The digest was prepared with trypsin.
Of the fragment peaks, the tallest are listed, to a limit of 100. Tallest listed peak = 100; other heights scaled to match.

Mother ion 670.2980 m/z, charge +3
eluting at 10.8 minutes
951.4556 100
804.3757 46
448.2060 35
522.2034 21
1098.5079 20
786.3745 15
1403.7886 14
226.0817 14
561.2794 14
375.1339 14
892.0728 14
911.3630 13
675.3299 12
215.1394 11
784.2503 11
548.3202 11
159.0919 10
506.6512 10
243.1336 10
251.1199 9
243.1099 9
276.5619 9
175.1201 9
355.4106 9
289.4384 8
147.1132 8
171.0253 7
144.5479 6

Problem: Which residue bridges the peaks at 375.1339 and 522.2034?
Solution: Measured gap 147.0695 versus residue mass 147.0684: a match to phenylalanine (F).

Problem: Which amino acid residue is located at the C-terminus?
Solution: Lysine, written K.

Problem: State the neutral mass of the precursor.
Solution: The value is 2007.872 Da, the product of (m/z − 1.00728) and 3.

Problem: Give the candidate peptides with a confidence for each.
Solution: MENFFNQFFENIGEDK (high, 99%)

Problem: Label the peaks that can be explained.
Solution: y(1) (147.1132), int(NQ) (243.1099), b(3) (375.1339), y(4) (448.2060), b(4) (522.2034), y(5) (561.2794), y(6) (675.3299), y(7)-H2O (786.3745), y(7) (804.3757), b(7) (911.3630), y(8) (951.4556), y(9) (1098.5079)